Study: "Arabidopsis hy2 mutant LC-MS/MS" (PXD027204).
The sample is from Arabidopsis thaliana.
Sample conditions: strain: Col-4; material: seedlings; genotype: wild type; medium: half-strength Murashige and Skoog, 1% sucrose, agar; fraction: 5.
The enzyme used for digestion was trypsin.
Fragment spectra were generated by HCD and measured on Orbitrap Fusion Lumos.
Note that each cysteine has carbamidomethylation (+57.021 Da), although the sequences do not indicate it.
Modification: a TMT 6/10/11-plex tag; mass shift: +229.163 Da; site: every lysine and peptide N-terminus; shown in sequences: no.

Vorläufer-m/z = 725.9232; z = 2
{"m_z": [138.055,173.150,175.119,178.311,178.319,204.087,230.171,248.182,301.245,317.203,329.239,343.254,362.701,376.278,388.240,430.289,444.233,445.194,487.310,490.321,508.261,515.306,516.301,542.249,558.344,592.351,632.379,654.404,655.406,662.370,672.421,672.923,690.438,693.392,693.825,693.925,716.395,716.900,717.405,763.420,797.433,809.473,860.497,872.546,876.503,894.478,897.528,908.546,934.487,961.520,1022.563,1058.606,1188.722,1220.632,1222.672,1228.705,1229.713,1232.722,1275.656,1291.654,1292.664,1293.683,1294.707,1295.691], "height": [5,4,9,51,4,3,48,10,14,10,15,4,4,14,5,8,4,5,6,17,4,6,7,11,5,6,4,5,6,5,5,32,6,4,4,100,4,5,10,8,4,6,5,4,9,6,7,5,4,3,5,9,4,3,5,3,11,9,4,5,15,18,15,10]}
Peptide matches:
  VM(ox)VITGDNK (90%)
Chemical formula: C57[13C]8H113N13[15N]2O19S
Calculated monoisotopic mass: 1449.8267 Da
Precursor mass error: +3.5 ppm
Intensity explained: 40%
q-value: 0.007
Neutral mass: 1449.832 Da
Order taken from the database: M2-V3, G6-D7
Ions assigned: {"prec-CH4SO 2+": 693.93, "cleaved tag": 230.17, "y2": 490.32, "b1": 329.24, "a1": 301.25, "y1": 376.28, "prec-NH3 2+": 717.41, "y6": 876.50, "y8-CH4SO": 1058.61, "y5": 763.42, "b7-CH4SO": 897.53, "y4": 662.37, "b7": 961.52}